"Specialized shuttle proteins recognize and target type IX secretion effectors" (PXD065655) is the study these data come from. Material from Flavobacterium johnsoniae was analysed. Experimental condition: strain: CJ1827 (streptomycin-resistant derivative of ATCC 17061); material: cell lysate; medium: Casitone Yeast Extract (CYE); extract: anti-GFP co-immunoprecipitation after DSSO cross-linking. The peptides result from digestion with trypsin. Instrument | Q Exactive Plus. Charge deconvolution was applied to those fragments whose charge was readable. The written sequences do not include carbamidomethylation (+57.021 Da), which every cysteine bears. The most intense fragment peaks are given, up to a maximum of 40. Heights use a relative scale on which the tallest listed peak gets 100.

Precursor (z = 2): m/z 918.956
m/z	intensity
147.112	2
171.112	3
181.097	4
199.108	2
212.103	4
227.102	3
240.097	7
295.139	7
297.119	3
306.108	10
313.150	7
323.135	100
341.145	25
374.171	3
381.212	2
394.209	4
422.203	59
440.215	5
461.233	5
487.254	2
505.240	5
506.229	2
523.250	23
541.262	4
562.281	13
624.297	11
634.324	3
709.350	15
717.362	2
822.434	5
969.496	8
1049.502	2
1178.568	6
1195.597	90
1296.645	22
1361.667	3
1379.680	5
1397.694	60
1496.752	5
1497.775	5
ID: [+27.9949]-NPTVTTPEFLFTNAEK (confidence 85%)
Mods: formylation on the N-terminus; Molecular formula: C83H125N19O28; Explained intensity: 92%; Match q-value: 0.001; Source protein: RagB/SusD domain protein (Fjoh_0404, A5FMX2); Species: Flavobacterium johnsoniae
Identified fragments: y_1+ (147.112), int. PT-CO (171.112), int. PT-H2O (181.097), int. PT (199.108), a_2+ (212.103), int. PE (227.102), b_2+ (240.097), a_3+ (313.150), b_3-H2O+ (323.135), b_3+ (341.145), int. PEF (374.171), b_4-H2O+ (422.203), b_4+ (440.215), y_4+ (461.233), int. PEFL (487.254), b_5-H2O+ (523.250), b_5+ (541.262), y_5+ (562.281), b_6-H2O+ (624.297), int. PEFLF (634.324), y_6+ (709.350), y_7+ (822.434), y_8+ (969.496), y_10-NH3+ (1178.568), y_10+ (1195.597), y_11+ (1296.645), y_12-H2O+ (1379.680), y_12+ (1397.694), y_13+ (1496.752)